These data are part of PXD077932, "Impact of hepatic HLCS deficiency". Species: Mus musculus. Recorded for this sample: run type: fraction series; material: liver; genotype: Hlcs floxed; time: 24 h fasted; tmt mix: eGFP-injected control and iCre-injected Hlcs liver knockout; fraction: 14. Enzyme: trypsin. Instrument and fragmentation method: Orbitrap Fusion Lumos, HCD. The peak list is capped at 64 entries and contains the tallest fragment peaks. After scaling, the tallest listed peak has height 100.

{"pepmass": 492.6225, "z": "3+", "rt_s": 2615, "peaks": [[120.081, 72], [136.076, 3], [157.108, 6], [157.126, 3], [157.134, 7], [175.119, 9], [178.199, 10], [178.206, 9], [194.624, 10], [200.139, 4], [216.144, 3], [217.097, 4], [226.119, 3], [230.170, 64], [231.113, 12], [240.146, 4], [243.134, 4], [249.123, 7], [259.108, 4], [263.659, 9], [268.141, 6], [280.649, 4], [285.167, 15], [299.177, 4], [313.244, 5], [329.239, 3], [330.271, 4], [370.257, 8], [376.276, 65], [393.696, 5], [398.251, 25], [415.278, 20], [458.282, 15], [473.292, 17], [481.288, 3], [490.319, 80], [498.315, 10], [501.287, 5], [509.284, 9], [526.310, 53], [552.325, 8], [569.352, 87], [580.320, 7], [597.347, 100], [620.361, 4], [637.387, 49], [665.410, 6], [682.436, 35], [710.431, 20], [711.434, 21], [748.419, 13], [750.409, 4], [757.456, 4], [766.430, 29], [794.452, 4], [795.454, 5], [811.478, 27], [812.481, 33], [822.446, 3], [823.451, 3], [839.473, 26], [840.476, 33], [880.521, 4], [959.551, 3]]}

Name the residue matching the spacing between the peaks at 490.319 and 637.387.
The match is phenylalanine (F): gap 147.068, residue mass 147.068.

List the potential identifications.
RQLQAIEFNK(tmt)
Estimated confidence: very high

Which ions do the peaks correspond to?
{"597.35": "b5", "569.35": "a5", "490.32": "y2", "120.08": "imm F", "376.28": "y1", "230.17": "tag ion", "526.31": "b4", "637.39": "y3", "682.44": "a6", "766.43": "y4", "811.48": "a7", "839.47": "b7", "398.25": "b3", "710.43": "b6", "473.29": "y2-NH3", "285.17": "b2", "748.42": "y4-H2O", "498.32": "a4", "263.66": "b4²⁺", "509.28": "b4-NH3", "370.26": "a3", "580.32": "b5-NH3", "268.14": "b2-NH3", "620.36": "y3-NH3", "299.18": "b5²⁺", "243.13": "internal IE", "823.45": "b7-NH3 M+1", "822.45": "b7-NH3"}

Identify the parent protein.
Signal recognition particle subunit SRP72 (Srp72, F8VQC1), residues 301 to 310.